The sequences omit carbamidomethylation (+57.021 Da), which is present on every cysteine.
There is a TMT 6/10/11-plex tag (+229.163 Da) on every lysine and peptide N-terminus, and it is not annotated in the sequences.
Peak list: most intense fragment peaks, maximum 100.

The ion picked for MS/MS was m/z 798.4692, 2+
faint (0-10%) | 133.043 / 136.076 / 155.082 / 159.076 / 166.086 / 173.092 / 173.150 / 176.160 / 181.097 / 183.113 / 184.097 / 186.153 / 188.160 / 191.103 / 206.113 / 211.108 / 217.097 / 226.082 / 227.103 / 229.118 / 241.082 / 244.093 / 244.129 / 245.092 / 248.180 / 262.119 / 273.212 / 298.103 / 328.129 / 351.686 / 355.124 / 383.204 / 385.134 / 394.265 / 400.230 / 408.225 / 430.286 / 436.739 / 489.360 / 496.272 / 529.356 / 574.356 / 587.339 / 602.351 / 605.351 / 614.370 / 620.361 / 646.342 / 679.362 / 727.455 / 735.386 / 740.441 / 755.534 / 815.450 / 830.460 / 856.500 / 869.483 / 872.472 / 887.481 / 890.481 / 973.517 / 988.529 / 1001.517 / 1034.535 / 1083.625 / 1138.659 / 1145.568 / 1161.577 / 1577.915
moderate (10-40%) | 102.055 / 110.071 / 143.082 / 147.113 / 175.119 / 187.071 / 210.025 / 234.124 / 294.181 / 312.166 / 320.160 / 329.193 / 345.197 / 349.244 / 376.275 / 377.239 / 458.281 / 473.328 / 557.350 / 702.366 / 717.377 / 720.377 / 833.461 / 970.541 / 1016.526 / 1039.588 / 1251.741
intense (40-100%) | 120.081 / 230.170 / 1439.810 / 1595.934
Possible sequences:
1. DLVGIENLIAPGR - secure
Precursor mass error: -0.4 ppm; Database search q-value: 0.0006; From protein: FERM, ARHGEF and pleckstrin domain-containing protein 2 (FARP2, O94887); Location: 742-754; Protein's organism: Homo sapiens; Stretches of unproven order: P11-G12
Assigned peaks:
immonium E: 102.06
y1+: 175.12
whole tag: 230.17
y3-NH3+: 312.17
y3+: 329.19
b1+: 345.20
y4-NH3+: 383.20
y4+: 400.23
a2+: 430.29
b2+: 458.28
a3+: 529.36
b3+: 557.35
b4+: 614.37
b5+: 727.46
y7+: 740.44
b6+: 856.50
y8+: 869.48
b7+: 970.54
y10+: 1039.59
b8+: 1083.63
y11+: 1138.66
y12+: 1251.74
prec+: 1595.93

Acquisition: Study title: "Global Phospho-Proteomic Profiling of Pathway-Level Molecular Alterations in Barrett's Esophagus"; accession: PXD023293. Material from Homo sapiens was analysed. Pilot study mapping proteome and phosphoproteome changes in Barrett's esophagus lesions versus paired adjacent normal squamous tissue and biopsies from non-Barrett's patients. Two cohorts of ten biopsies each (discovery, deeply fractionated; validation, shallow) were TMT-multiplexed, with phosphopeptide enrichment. Sample conditions: material: esophageal biopsy; multiplexed: Barrett's esophagus, paired adjacent normal and non-Barrett's control biopsies. The digest was prepared with trypsin. The instrument used was Q Exactive HF-X. Fragment peaks have been charge-reduced to 1+ wherever their charge could be determined.